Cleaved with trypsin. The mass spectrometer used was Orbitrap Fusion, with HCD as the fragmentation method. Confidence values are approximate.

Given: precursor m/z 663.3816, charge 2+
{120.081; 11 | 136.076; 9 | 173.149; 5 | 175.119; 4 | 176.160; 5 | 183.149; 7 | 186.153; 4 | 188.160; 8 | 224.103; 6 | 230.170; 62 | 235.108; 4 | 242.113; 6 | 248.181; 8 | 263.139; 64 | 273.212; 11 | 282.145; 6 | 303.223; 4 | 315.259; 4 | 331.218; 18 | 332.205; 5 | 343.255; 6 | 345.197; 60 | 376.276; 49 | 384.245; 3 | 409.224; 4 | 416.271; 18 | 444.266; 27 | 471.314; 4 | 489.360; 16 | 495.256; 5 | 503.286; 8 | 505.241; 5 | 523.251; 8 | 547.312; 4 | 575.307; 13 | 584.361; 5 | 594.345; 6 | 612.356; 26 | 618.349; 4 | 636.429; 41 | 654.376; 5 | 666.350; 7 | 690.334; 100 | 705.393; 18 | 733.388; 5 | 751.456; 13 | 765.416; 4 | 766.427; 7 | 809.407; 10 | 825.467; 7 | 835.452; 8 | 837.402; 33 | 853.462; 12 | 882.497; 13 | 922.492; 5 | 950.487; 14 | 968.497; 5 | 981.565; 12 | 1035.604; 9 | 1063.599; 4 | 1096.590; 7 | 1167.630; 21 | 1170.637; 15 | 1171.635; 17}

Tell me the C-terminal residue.
K = lysine.

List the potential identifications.
- (+229.16)-DVMDFIK(+229.16), probability 99%

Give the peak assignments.
690.334 -> b4, 230.170 -> whole tag, 345.197 -> b1, 376.276 -> y1, 636.429 -> y3, 837.402 -> b5, 444.266 -> b2, 416.271 -> a2, 489.360 -> y2, 950.487 -> b6, 575.307 -> b3, 882.497 -> y5, 751.456 -> y4, 981.565 -> y6, 120.081 -> Imm-F, 809.407 -> a5, 922.492 -> a6, 654.376 -> p-H2O²⁺, 547.312 -> a3